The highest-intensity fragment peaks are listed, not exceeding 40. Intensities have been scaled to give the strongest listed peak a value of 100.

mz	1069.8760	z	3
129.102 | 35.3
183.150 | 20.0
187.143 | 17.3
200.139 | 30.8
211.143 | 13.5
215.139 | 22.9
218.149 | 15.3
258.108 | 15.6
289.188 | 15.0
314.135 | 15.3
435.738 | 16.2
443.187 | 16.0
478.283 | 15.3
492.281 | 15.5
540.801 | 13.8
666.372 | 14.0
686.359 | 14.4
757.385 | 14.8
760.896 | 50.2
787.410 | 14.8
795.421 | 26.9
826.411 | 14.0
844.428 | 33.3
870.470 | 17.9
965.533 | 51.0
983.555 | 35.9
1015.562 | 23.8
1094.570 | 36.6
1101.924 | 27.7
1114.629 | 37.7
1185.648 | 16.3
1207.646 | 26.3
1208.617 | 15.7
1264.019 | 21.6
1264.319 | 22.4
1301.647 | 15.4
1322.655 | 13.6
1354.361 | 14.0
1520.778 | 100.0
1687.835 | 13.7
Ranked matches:
1) TLIKNGC[Propionamide]TLVAEGANMPTDLEGIETYLAAK, 35%
Precursor neutral mass: 3206.606 Da
Annotated peaks:
mz,ion
129.102,y1-H2O+
187.143,a2+
200.139,y2-H2O+
215.139,b2+
218.149,y2+
258.108,internal-AEG
289.188,y3+
314.135,internal-PTD
666.372,y6+
686.359,b13++
760.896,y14++
795.421,y7+
826.411,y15++
844.428,b16++
965.533,y9+
1015.562,b9+
1094.570,y10+
1114.629,b10+
1185.648,b11+
1207.646,y11+
1520.778,y14+
1687.835,b16+

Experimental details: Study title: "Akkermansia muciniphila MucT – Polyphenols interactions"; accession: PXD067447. The sample is from Akkermansia muciniphila ATCC BAA-835. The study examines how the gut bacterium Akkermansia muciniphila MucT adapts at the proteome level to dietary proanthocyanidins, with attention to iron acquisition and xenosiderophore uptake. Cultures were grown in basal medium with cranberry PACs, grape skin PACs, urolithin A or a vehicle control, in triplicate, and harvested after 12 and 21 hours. Sample details: strain: MucT (ATCC BAA-835); material: cells; medium: basal medium; treatment: vehicle control; time: 12 h. Digestion of the proteins employed trypsin. Mass spectrometer: Orbitrap Exploris 480. Fragmentation method: HCD.